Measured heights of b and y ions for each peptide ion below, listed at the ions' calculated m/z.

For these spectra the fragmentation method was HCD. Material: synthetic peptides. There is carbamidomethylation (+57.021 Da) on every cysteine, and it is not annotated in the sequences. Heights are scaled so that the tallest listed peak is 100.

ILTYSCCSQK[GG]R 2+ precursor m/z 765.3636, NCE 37
175.12	26	y1+
227.18	49	b2+
328.22	11	b3+
417.26	10	y2+
632.35	29	y4+
792.38	42	y5+
952.41	39	y6+
1039.44	100	y7+
1202.50	47	y8+
1303.55	75	y9+

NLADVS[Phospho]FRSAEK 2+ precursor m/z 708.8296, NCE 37
147.11	100	y1+
228.13	65	b2+
299.17	26	b3+
414.20	7	b4+
434.22	6	y4+
590.33	10	y5+
737.39	15	y6+

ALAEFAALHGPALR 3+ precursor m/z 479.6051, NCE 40
175.12	25	y1+
185.13	50	b2+
256.17	8	b3+
288.20	2	y2+
325.69	46	y6++
359.24	2	y3+
382.23	7	y7++
385.21	2	b4+
417.75	7	y8++
453.27	11	y9++
456.29	22	y4+
513.31	100	y5+
526.80	7	y10++
532.28	1	b5+
591.32	3	y11++
603.31	2	b6+
626.84	3	y12++
650.37	74	y6+
763.46	28	y7+
834.49	28	y8+
905.53	19	y9+
1052.60	10	y10+

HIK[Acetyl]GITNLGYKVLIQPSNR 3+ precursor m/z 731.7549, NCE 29
175.12	11	y1+
237.13	3	y4++
251.15	50	b2+
421.26	9	b3+
460.27	5	b8++
473.25	68	y4+
488.78	11	b9++
527.82	14	y9++
591.36	15	b5+
601.31	52	y5+
609.35	3	y10++
634.36	3	b11++
637.86	4	y11++
683.90	51	b12++
692.41	4	b6+
694.41	4	y12++
714.39	74	y6+
740.44	26	b13++
751.43	4	y13++
796.98	4	b14++
801.95	10	y14++
806.45	24	b7+
827.47	100	y7+
861.01	9	b15++
887.00	24	y16++
919.54	20	b8+
926.54	78	y8+
972.06	89	y17++
976.56	36	b9+
1028.60	16	y18++
1054.64	19	y9+
1139.62	52	b10+
1217.70	12	y10+
1274.72	21	y11+

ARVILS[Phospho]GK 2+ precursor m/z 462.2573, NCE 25
147.11	68	y1+
204.13	80	y2+
228.15	9	b2+
327.21	19	b3+
371.13	30	y3+
440.30	100	b4+
553.38	77	b5+

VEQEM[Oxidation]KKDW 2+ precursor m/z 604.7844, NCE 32
205.10	45	y1+
229.12	100	b2+
320.12	50	y2+
357.18	37	b3+
445.23	14	b7++
448.22	42	y3+
486.22	21	b4+
490.73	45	y7++
502.74	69	b8++
555.25	72	y8++
576.31	31	y4+
723.35	23	y5+
852.39	40	y6+
889.44	12	b7+
980.45	39	y7+
1004.47	26	b8+
1109.49	11	y8+

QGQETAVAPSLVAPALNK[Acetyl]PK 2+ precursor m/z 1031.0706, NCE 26
186.09	2	b2+
443.19	4	b4+
615.27	11	b6+
714.34	16	b7+
785.38	16	b8+
809.49	20	y7+
880.53	17	y8+
979.59	7	y9+
1276.76	100	y12+
1347.80	61	y13+
1446.87	17	y14+
1517.91	8	y15+
1618.95	3	y16+

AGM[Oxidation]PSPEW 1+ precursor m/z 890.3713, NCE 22
276.10	10	b3+
373.15	1	b4+
431.19	57	y3+
460.19	29	b5+
518.22	2	y4+
557.24	2	b6+
615.28	100	y5+
686.28	28	b7+
762.31	7	y6+

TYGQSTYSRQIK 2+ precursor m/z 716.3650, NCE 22
147.11	27	y1+
260.20	9	y2+
265.12	25	b2+
322.14	3	b3+
388.26	4	y3+
450.20	13	b4+
537.23	3	b5+
544.36	4	y4+
555.80	10	y9++
584.31	100	y10++
586.77	26	b10++
631.39	14	y5+
643.31	34	b11++
665.84	17	y11++
794.45	19	y6+
895.50	14	y7+
982.53	29	y8+
1044.47	4	b9+
1167.61	30	y10+
1172.53	11	b10+
1285.62	30	b11+

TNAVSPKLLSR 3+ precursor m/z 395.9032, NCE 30
175.12	13	y1+
216.10	28	b2+
262.15	13	y2+
287.14	5	b3+
308.71	17	y5++
357.24	70	y6++
375.24	32	y3+
400.75	100	y7++
450.29	15	y8++
485.81	35	y9++
488.32	58	y4+
542.83	17	y10++
616.41	26	y5+
713.47	61	y6+
800.50	56	y7+
899.57	9	y8+

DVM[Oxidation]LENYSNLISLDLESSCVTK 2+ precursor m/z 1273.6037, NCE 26
248.16	5	y2+
347.23	5	y3+
362.14	34	b3+
475.22	18	b4+
507.26	5	y4+
604.26	18	b5+
681.32	16	y6+
810.37	15	y7+
881.37	31	b7+
923.45	16	y8+
968.40	7	b8+
1038.48	41	y9+
1151.56	11	y10+
1195.53	34	b10+
1238.59	100	y11+
1308.61	15	b11+
1351.68	43	y12+
1464.76	15	y13+
1578.80	18	y14+
1665.84	38	y15+
1942.94	7	y17+

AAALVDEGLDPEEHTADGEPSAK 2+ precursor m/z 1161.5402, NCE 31
143.08	9	b2+
147.11	3	y1+
214.12	63	b3+
218.15	5	y2+
305.18	3	y3+
327.20	53	b4+
402.23	64	y4+
426.27	21	b5+
541.30	6	b6+
588.30	28	y6+
670.34	6	b7+
684.31	15	y13++
703.33	12	y7+
727.36	7	b8+
741.82	3	y14++
774.36	14	y8+
798.36	2	y15++
826.87	5	y16++
840.45	7	b9+
875.41	18	y9+
891.39	6	y17++
948.91	9	y18++
955.47	10	b10+
998.44	9	y19++
1012.47	16	y10+
1054.98	7	y20++
1090.50	4	y21++
1141.51	9	y11+
1270.55	3	y12+
1367.61	100	y13+
1447.67	4	b14+
1482.63	20	y14+
1595.72	6	y15+
1619.75	4	b16+
1652.74	18	y16+
1734.78	8	b17+
1781.78	5	y17+
1896.81	12	y18+
1920.85	8	b19+